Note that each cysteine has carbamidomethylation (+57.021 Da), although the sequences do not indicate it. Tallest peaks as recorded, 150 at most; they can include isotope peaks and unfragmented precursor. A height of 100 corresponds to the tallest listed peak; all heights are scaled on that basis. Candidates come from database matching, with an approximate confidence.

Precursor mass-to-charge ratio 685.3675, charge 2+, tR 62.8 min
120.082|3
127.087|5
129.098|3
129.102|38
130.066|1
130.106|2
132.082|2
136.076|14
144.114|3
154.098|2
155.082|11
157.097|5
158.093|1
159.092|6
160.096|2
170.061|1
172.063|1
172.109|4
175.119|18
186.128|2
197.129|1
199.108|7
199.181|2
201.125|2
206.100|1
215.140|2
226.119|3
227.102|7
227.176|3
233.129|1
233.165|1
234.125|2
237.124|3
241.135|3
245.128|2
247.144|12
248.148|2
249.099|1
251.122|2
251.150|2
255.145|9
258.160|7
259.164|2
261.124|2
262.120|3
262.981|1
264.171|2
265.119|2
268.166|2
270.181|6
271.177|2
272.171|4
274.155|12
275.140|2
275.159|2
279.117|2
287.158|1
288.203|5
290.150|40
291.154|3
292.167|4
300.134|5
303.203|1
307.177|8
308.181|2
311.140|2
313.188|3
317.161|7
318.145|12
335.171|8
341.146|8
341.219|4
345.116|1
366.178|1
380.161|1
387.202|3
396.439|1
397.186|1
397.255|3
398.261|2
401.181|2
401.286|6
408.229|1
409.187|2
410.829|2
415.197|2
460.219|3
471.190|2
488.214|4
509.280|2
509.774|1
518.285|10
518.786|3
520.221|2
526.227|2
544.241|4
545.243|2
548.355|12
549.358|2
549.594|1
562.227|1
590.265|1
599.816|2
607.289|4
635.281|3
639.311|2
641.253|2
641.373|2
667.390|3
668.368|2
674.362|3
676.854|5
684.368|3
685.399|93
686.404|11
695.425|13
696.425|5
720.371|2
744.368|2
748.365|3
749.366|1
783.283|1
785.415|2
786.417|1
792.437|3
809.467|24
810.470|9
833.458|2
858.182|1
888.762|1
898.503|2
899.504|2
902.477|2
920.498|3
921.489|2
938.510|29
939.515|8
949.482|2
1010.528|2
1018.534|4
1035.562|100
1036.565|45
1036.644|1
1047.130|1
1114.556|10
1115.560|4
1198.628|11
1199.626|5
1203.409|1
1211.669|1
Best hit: [+43.0058]-KYPENFFLLR (very strong, 99%)
Modifications: carbamylation on the N-terminus
Chemical formula: C66H96N16O16
Theoretical neutral mass: 1368.7190 Da
Precursor mass error: +1.0 ppm
Intensity explained: 51%
Backbone bonds with an ion: 9 of 9
Observed mass: 1368.720 Da
Stretches of unproven order: none
Ion assignments: F immonium 120.082, Y immonium 136.076, a1 144.114, y1-NH3 158.093, b1 172.109, y1 175.119, PE-CO internal 199.108, LL-CO internal 199.181, PE internal 227.102, LL internal 227.176, YP-CO internal 233.129, NF-CO internal 234.125, YP internal 261.124, NF internal 262.120, y2-NH3 271.177, y2 288.203, a2 307.177, a2 isotope 308.181, b2-H2O 317.161, b2-NH3 318.145, b2 335.171, PEN internal 341.146, y3 401.286, FFL internal 408.229, NFF internal 409.187, b3-NH3 415.197, PENF internal 488.214, y8-H2O²⁺ 509.280, y8-NH3²⁺ 509.774, y8²⁺ 518.285, y8²⁺ isotope 518.786, b4-NH3 544.241, b4-NH3 isotope 545.243, y4 548.355, y4 isotope 549.358, y9²⁺ 599.816, PENFF internal 635.281, precursor-NH3²⁺ 676.854, y5 695.425, y5 isotope 696.425, PENFFL internal 748.365, PENFFL internal isotope 749.366, y6-NH3 792.437, y6 809.467, y6 isotope 810.470, y7-H2O 920.498, y7-NH3 921.489, y7 938.510, y7 isotope 939.515, y8-NH3 1018.534, y8 1035.562, y8 isotope 1036.565, y9 1198.628, y9 isotope 1199.626

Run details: The biological source of the sample is Homo sapiens. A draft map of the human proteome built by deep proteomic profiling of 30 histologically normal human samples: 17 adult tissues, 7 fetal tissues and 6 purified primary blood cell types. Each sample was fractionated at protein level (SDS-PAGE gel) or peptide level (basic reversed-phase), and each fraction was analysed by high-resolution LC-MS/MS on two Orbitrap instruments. The sample: clinical group: histologically normal; time: adult; material: monocytes; extract: basic reversed-phase peptide fractionation; method: basic reversed-phase fractionation, LTQ Orbitrap Elite; fraction: 03. Ion dissociation was performed by HCD.